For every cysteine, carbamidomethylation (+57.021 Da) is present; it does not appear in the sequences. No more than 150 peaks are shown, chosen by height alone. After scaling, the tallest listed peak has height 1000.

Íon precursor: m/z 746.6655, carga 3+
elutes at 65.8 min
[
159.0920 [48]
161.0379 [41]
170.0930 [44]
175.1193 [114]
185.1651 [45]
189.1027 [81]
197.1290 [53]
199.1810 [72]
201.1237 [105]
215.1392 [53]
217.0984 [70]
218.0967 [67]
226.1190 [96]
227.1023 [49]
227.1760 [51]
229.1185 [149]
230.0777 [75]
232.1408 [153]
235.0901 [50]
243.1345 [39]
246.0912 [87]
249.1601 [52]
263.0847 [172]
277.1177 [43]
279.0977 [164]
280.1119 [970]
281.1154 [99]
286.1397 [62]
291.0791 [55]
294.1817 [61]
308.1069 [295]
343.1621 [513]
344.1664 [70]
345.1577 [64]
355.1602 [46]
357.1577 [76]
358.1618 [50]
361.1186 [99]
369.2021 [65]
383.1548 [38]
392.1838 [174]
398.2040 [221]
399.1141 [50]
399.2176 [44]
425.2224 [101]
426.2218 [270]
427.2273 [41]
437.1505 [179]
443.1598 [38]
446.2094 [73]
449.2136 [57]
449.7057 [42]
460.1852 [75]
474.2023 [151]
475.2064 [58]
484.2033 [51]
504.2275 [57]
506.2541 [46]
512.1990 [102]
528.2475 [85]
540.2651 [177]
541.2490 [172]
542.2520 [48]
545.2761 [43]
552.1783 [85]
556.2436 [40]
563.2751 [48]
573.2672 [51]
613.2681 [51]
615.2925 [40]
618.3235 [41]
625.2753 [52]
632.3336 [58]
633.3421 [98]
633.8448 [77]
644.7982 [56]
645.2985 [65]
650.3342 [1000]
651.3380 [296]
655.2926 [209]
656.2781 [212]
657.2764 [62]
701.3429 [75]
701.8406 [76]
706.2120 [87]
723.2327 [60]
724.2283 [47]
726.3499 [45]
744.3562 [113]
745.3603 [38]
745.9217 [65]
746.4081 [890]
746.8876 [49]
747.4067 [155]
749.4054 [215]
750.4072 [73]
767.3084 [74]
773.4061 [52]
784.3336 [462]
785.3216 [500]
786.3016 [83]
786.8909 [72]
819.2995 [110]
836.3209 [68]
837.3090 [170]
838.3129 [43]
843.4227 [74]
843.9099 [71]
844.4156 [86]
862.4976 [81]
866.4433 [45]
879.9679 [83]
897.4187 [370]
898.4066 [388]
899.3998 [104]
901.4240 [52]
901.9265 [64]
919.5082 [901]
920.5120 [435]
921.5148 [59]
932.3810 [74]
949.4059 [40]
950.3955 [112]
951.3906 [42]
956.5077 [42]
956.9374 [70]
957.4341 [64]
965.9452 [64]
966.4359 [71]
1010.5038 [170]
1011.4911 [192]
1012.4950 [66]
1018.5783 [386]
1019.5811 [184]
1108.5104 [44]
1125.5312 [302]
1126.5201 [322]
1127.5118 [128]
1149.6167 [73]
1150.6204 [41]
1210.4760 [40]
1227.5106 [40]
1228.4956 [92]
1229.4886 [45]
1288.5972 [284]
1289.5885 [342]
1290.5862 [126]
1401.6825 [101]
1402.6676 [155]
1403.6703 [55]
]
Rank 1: CFEDNGLLYDLLEDN(deam)GHGR
Confidence: weak, 40%
Close rivals: CFEDN(deam)GLLYDLLEDNGHGR - very weak, 25%; other - very weak, 35%
The peaks do not settle the modification site.
Ions assigned under the best match:
175.1193 y1
232.1408 y2
369.2021 y3
426.2218 y4
541.2490 y5
656.2781 y6
785.3216 y7
898.4066 y8
449.7057 y8²⁺
1011.4911 y9
506.2541 y9²⁺
1126.5201 y10
1289.5885 y11
645.2985 y11²⁺
1402.6676 y12
701.8406 y12²⁺
786.8909 y14²⁺
843.9099 y15²⁺
901.4240 y16²⁺
965.9452 y17²⁺
308.1069 b2
437.1505 b3
552.1783 b4
723.2327 b6
836.3209 b7
949.4059 b8
1227.5106 b10
767.3084 y7-H2O
1108.5104 y10-H2O
956.9374 y17-H2O²⁺
706.2120 b6-NH3
819.2995 b7-NH3
932.3810 b8-NH3
1210.4760 b10-NH3
280.1119 a2
358.1618 int. LED
392.1838 int. LYD
281.1154 a2 iso1
427.2273 y4 iso1
542.2520 y5 iso1
657.2764 y6 iso1
724.2283 b6 iso1
844.4156 y15²⁺ iso1
899.3998 y8 iso1
901.9265 y16²⁺ iso1
957.4341 y17-H2O²⁺ iso1
966.4359 y17²⁺ iso1
1012.4950 y9 iso1
1127.5118 y10 iso1
1290.5862 y11 iso1
1403.6703 y12 iso1

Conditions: Derived from Photorhabdus laumondii. Proteolysis: trypsin. Instrument = Q Exactive.